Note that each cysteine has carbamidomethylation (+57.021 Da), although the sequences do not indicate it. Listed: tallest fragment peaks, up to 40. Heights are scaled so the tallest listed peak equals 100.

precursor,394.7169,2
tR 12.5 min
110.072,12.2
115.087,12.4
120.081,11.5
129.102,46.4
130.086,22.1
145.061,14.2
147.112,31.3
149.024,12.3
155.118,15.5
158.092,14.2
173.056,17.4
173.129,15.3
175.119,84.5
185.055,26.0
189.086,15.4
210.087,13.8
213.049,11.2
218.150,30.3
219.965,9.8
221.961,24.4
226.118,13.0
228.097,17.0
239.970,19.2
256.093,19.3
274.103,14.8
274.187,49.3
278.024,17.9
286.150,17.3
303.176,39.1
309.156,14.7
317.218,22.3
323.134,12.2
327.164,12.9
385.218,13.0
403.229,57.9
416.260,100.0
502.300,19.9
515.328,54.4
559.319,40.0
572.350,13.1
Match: DGTVIQR 90%
Monoisotopic mass: 787.4188 Da
Mass error: +0.5 ppm
Intensity explained: 37%
Observed mass: 787.419 Da
Stretches of unproven order: D1-G2
What each peak is: {"a2": 145.061, "y1-17": 158.092, "b2": 173.056, "y1": 175.119, "b3-18": 256.093, "b3": 274.103, "y2-17": 286.150, "y2": 303.176, "y3": 416.260, "y4": 515.328}

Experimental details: The protease here was trypsin. Spectra from Q Exactive, fragmentation method HCD.